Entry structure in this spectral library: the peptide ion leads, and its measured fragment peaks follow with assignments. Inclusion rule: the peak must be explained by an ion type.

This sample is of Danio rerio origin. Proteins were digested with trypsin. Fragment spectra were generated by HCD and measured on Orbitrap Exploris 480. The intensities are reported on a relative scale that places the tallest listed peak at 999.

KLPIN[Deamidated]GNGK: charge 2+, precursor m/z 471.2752
- 129.102(999) <y1-H2O+>
- 700.362(432) <y7+>
- 350.686(130) <y7++>
- 490.224(124) <y5+>
- 275.173(84) <b5-H2O++>
- 147.113(76) <y1+>
- 304.177(70) <b6-NH3++>
- 242.186(59) <b2+>
- 603.308(51) <y6+>
- 130.087(47) <y1-NH3+>
- 375.200(43) <y4+>
- 683.339(42) <y7-NH3+>
- 813.445(41) <y8+>
- 301.149(29) <y3-NH3+>
- 224.176(24) <b2-H2O+>
- 497.236(19) <int PIN[Deamidated]GN>
Estimated probability: 0.98